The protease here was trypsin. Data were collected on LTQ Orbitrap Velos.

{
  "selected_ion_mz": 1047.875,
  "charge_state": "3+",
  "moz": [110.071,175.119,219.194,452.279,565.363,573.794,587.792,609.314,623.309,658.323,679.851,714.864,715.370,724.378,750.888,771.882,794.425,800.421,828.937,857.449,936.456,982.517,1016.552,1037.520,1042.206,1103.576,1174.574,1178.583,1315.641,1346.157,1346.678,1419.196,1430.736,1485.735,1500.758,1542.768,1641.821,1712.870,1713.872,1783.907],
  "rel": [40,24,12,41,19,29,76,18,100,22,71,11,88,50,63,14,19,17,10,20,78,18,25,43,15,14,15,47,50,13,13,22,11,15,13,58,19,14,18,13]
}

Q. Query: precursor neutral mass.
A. Neutral mass: 3140.603 Da; formula: (m/z − 1.00728) × 3.

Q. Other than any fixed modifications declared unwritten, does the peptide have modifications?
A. Yes, report an iTRAQ 8-plex tag on the N-terminus.

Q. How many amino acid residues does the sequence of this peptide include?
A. Peptide length = 25 residues.

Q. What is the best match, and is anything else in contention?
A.
#1 (itraq8)-FINDQDHALAAVGGIHELPDYTWVR: 0.99

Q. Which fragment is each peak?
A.
ion	m/z
b8(2+)	623.309
b10(2+)	715.370
y7	936.456
b7(2+)	587.792
b9(2+)	679.851
b11(2+)	750.888
y13	1542.768
y5	724.378
y10	1315.641
y9	1178.583
b6	1037.520
b1	452.279
H immonium	110.071
y1	175.119
y10(2+)	658.323
b14(2+)	857.449
b2	565.363
b4	794.425
y14	1641.821
b14	1713.872
b16(2+)	982.517
b12(2+)	800.421
y12	1485.735
b7	1174.574
precursor-NH3(3+)	1042.206
y15	1712.870
y13(2+)	771.882
b18(2+)	1103.576
y16	1783.907
b11	1500.758
y11(2+)	714.864
b13(2+)	828.937

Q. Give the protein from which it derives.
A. mitochondrial processing peptidase (PHATRDRAFT_20787, B7G150), residues 441 to 465.

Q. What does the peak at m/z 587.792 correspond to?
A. The ion observed at m/z 587.792 is b7(2+). It represents the first 7 residues (FINDQDH), charge 2+.